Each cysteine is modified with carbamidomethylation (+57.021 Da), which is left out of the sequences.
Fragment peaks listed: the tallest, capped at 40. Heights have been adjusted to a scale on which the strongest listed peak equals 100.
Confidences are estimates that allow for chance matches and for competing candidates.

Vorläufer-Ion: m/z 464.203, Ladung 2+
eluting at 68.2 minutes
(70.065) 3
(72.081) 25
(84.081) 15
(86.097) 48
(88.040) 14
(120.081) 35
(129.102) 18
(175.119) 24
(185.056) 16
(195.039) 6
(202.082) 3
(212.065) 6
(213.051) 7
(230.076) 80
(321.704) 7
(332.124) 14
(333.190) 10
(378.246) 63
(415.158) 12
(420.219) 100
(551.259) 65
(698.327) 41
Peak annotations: 175.119 is y1, 333.190 is y3, 420.219 is y4, 551.259 is y5, 698.327 is y6, 230.076 is b2, 212.065 is b2-H2O, 213.051 is b2-NH3, 88.040 is a1, 202.082 is a2, 120.081 is immonium F
Top hit: DNFMSASR
Probability: 99%
Modified residues: none
Chemical formula: C37H58N12O14S
Theoretical neutral mass: 926.3916 Da
Bond coverage: 5 of 7
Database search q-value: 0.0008
Protein's organism: Pseudomonas putida
Precursor neutral mass: 926.391 Da
Stretches of unproven order: D1-N2, A6-S7

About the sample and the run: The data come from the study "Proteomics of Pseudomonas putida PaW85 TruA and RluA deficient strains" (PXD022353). Species of origin: Pseudomonas putida KT2440. The study asks how loss of the tRNA pseudouridine synthases TruA or RluA changes the proteome of Pseudomonas putida, in relation to an elevated mutation frequency. Wild-type, truA deletion and rluA deletion strains were grown in three independent cultures each to mid-log phase and compared by label-free whole-cell proteomics. Experimental condition: strain: PaW85 (KT2440 isogenic); material: whole cells; genotype: wild type; medium: M9 glucose + casamino acids; time: mid-log phase. Cleaved with trypsin. Instrument: LTQ Orbitrap XL.